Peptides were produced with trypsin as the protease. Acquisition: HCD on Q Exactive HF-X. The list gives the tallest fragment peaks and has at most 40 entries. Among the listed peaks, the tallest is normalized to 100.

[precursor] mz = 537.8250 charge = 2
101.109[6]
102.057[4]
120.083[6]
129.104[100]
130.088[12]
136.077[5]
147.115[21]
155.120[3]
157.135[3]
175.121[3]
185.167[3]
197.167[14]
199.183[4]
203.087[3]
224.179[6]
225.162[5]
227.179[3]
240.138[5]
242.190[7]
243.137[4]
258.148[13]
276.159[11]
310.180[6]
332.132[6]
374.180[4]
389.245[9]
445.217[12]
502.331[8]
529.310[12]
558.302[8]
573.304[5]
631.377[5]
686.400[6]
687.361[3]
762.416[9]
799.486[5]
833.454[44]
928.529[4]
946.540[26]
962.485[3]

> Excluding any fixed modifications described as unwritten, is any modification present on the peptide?
Modifications to report: none.

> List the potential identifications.
1. KLAMELLEK	99%

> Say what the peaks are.
101.109 a1, 102.057 imm. E, 129.104 y1-H2O, 130.088 y1-NH3, 147.115 y1, 199.183 internal LL-CO, 203.087 internal AM, 224.179 b2-H2O, 225.162 b2-NH3, 227.179 internal LL, 242.190 b2, 243.137 internal EL, 258.148 y2-H2O, 276.159 y2, 332.132 internal AME, 374.180 internal MEL, 389.245 y3, 445.217 internal LAME, 502.331 y4, 529.310 precursor-NH3 2+, 631.377 y5, 686.400 b6, 762.416 y6, 799.486 b7, 833.454 y7, 928.529 b8, 946.540 y8

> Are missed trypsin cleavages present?
The count is 1, after K1.

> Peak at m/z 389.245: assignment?
The ion at m/z 389.245 is y3, corresponding to the last 3 residues (LEK), charge 1+.

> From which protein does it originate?
Amino acid ABC transporter ATP-binding protein (KII88_05365, A0AB35FZE2, Leuconostoc gelidum), residues 115 to 123 (shared; other genes: 1).

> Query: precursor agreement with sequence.
Computed m/z 537.8150, giving +18.6 ppm error.